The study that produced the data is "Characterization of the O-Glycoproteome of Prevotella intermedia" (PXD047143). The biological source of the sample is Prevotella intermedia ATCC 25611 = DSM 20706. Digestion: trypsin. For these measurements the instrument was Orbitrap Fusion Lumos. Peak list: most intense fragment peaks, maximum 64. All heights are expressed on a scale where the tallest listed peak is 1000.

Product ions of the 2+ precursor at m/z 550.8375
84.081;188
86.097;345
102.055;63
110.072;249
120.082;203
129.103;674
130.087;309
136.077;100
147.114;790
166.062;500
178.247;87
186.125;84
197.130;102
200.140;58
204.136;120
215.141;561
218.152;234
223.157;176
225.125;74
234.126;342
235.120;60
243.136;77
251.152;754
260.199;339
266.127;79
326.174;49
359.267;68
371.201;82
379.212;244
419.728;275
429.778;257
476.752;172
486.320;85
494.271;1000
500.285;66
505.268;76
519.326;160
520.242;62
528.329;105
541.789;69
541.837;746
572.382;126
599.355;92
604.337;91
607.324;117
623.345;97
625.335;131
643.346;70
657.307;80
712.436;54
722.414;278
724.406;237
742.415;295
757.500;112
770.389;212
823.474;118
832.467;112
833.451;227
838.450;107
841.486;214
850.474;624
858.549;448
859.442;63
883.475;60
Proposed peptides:
- EITK[Carbamidomethyl]NVVLK - very likely, 90%
Molecular formula: C49H89N13O15; Calculated monoisotopic mass: 1099.6601 Da; Mass error: +0.3 ppm; Explained intensity: 46%; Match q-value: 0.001; Neutral mass: 1099.660 Da; Order taken from the database: none
Annotated peaks: {"y1": 147.114, "y2": 260.199, "y3": 359.267, "y5": 572.382, "y6": 757.500, "y7": 858.549, "y7(2+)": 429.778, "y8(2+)": 486.320, "b2": 243.136, "b5": 643.346, "b6": 742.415, "b7": 841.486, "y1-H2O": 129.103, "y1-NH3": 130.087, "b2-H2O": 225.125, "b3-H2O": 326.174, "b5-H2O": 625.335, "b6-H2O": 724.406, "b7-H2O": 823.474, "a1": 102.055, "a2": 215.141, "precursor-H2O(2+)": 541.837, "internal-TK[Carbamidomethyl]NV": 500.285, "K-NH3 immonium": 84.081, "L/I immonium": 86.097}